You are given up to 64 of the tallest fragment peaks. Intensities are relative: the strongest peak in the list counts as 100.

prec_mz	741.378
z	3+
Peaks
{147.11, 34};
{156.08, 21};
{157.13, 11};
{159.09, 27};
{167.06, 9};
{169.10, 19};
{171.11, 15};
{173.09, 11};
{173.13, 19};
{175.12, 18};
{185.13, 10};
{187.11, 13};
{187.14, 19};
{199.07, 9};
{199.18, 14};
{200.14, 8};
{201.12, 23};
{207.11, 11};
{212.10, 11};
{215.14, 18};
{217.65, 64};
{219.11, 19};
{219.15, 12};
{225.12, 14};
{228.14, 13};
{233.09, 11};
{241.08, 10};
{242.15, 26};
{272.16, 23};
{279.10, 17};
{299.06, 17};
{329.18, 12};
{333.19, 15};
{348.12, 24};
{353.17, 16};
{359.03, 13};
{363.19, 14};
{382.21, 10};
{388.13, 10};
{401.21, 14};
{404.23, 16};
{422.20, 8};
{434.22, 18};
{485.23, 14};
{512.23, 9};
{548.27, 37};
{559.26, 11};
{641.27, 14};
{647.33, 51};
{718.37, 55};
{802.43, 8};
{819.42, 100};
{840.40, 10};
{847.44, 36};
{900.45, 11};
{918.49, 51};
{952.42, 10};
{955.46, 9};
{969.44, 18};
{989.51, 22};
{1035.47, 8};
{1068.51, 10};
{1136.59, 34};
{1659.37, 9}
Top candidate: IQSALEEESVFAVTAVNASEK, 0.99
Molecular formula: C96H156N24O36
Theoretical neutral mass: 2221.1114 Da
Share of listed intensity explained: 56%
Source protein: Nuclear pore complex protein Nup107 (NUP107, P57740)
Location: 230-250
Species: Homo sapiens
Measured neutral mass: 2221.112 Da
Fragment ions: 147.11: y1; 157.13: internal AL-CO; 169.10: internal SV-H2O; 171.11: internal AV; 173.09: y3-H2O^2; 173.13: internal VT-CO; 185.13: internal AL; 187.11: internal SV; 201.12: internal VT; 219.11: internal FA; 225.12: b2-NH3; 242.15: b2; 272.16: internal SAL; 329.18: b3; 363.19: y3; 382.21: b4-H2O; 388.13: internal EEE; 401.21: y8-H2O^2; 434.22: y4; 548.27: y5; 647.33: y6; 718.37: y7; 819.42: y8; 918.49: y9; 969.44: b9-H2O; 989.51: y10; 1068.51: b10-H2O; 1136.59: y11

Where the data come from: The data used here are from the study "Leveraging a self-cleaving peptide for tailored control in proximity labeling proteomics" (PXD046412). The sample derives from Homo sapiens. The study tests a T2A self-cleaving peptide and a non-cleavable mutant as matched controls for TurboID proximity labeling, so that the protein of interest is present in both experimental and control setups. It is applied to find interactors of the glucocorticoid receptor and the SARS-CoV-2 nucleocapsid and NSP7 proteins in doxycycline-inducible human cells. Recorded for this sample: material: cells; extract: streptavidin pull-down of biotinylated proteins. The proteins underwent trypsin digestion. Run on Q Exactive HF. Fragments with a clear isotope pattern were recalculated as singly charged ions.